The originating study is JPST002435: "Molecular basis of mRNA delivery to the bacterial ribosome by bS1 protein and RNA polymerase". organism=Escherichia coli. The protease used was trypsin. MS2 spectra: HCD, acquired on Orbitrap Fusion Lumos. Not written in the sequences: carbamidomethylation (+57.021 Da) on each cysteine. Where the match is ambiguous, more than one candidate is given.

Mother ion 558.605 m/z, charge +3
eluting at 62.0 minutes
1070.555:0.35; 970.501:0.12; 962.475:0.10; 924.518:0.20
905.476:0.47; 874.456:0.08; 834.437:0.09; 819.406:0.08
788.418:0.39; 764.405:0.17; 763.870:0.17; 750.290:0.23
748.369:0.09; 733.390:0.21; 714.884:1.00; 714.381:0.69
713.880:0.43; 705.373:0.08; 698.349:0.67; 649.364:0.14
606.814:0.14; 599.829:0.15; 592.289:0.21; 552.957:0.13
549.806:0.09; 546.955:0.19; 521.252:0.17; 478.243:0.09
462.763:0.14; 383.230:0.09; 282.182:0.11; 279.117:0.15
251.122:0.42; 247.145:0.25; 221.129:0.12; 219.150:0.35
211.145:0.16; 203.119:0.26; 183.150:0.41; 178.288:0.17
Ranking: {"FMDQNNPLSEITHK": "85%"}
Molecular formula: C72H112N20O24S
Theoretical neutral mass: 1672.7879 Da
Intensity explained: 28%
Backbone bonds with an ion: 4 of 13
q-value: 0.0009
Protein's organism: Escherichia coli
Termini: one end was not made by the enzyme
Fragment annotation: a2 (251.122); b2 (279.117); y8++ (462.763); y12++ (698.349); y6 (714.381); b6 (750.290); y13++ (763.870); y8 (924.518)